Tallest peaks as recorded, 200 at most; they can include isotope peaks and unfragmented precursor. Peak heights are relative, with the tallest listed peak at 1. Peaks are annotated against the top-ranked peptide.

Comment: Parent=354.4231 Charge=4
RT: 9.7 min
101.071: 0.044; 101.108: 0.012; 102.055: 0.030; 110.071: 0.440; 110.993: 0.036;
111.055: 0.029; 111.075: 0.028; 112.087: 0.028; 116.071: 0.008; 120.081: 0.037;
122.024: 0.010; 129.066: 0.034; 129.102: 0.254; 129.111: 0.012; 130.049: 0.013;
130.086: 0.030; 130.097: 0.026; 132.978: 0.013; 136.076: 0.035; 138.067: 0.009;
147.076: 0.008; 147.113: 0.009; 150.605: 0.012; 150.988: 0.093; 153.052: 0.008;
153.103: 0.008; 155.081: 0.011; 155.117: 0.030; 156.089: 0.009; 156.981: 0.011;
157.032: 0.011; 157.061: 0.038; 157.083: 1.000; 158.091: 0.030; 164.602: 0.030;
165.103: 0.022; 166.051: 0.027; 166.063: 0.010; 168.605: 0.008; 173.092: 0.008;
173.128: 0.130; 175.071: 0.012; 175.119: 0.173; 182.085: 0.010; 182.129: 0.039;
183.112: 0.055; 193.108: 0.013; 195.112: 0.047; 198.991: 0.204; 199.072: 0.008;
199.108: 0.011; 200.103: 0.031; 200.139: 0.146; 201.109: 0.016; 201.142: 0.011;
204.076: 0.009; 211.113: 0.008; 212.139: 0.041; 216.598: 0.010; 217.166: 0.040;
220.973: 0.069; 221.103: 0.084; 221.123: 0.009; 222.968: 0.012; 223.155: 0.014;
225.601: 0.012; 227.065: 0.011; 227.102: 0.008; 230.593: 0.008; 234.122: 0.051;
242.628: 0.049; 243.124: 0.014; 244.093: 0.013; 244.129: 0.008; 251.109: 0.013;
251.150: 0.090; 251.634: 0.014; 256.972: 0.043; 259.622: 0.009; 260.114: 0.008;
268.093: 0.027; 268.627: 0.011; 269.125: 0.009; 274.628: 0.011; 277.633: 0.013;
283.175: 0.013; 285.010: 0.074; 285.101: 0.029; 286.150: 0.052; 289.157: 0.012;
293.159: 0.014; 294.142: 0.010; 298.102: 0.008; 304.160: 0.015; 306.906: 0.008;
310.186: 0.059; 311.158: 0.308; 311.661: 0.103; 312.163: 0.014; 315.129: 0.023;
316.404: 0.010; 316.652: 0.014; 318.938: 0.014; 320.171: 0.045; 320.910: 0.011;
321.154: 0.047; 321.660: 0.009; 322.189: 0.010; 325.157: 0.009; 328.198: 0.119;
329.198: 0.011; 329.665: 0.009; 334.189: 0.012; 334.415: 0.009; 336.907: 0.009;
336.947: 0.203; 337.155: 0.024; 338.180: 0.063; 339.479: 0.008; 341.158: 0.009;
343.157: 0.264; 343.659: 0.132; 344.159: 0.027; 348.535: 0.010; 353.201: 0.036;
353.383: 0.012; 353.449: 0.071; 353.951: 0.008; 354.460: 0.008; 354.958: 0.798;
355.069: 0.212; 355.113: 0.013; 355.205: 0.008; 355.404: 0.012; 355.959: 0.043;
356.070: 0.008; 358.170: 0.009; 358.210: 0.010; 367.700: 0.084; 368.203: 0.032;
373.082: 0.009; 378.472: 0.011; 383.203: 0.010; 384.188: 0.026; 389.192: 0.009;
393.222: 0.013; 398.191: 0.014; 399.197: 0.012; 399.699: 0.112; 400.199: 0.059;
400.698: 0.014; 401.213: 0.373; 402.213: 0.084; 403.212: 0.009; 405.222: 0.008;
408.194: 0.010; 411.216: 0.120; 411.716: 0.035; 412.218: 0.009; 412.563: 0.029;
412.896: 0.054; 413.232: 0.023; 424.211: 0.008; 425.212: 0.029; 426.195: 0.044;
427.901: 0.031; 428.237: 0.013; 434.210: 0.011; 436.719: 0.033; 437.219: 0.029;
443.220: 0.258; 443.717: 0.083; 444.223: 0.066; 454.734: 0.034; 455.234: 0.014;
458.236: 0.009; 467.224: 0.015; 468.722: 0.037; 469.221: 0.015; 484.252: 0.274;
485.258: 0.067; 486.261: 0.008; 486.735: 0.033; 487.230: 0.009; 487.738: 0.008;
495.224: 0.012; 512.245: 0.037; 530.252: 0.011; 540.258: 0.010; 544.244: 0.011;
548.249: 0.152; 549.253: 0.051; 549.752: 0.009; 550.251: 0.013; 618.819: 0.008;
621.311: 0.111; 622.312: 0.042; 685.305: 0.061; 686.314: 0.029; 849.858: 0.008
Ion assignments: y1 at 175.12, y2 at 304.16, y3 at 401.21, y3++ at 201.11, y4 at 548.25, y4++ at 274.63, y5 at 685.31, y5++ at 343.16, y6++ at 399.70, y8++ at 486.74, y9++ at 544.24, b2 at 200.14, b3 at 328.20, b3++ at 164.60, b4 at 443.22, b5 at 530.25, y1-NH3 at 158.09, y2-H2O at 286.15, y3-H2O at 383.20, y3-NH3 at 384.19, y4-CH4SO at 484.25, y4-CH4SO++ at 242.63, y5-CH4SO at 621.31, y5-CH4SO++ at 311.16, y6-CH4SO++ at 367.70, y7-H2O++ at 434.21, y8-CH4SO++ at 454.73, b2-H2O at 182.13, b2-NH3 at 183.11, b3-H2O at 310.19, b3-NH3++ at 156.09, b4-H2O at 425.21, b4-NH3 at 426.20, b5-H2O at 512.25, a1 at 101.11, int(AQD) at 315.13, int(SLH-H2O) at 320.17, int(SLH) at 338.18, imm(Q) at 101.07, imm(E) at 102.06, imm(H) at 110.07, imm(R-NH3) at 112.09, imm(H) isotope at 111.08, b2 isotope at 201.14, y5-CH4SO++ isotope at 311.66, y5-CH4SO++ 2nd isotope at 312.16, b3 isotope at 329.20, y5++ isotope at 343.66, y5++ 2nd isotope at 344.16, y6-CH4SO++ isotope at 368.20, y6++ isotope at 400.20, y6++ 2nd isotope at 400.70, y3 isotope at 402.21, b4 isotope at 444.22, y8-CH4SO++ isotope at 455.23, y4-CH4SO isotope at 485.26, y4-CH4SO 2nd isotope at 486.26, y4 isotope at 549.25, y4 2nd isotope at 550.25, y5-CH4SO isotope at 622.31, y5 isotope at 686.31
Peptide matches:
1. KAQDSSLHM[Oxidation]PER [99%]
PTMs: oxidation on M9 | Chemical formula: C57H95N19O21S | Bond coverage: 10 of 11 | Source protein: Myb-binding protein 1A (MYBBP1A, Q9BQG0) | Organism: Homo sapiens | Measured neutral mass: 1413.663 Da

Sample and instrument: Species sampled: Homo sapiens. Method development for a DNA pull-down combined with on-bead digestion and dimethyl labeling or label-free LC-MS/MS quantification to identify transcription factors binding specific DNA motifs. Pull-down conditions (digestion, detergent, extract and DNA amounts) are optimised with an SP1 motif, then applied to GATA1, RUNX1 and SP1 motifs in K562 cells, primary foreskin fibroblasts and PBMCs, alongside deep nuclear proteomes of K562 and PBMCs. Experimental condition: method: label-free. Proteolytic enzyme: trypsin. Fragmentation method: HCD.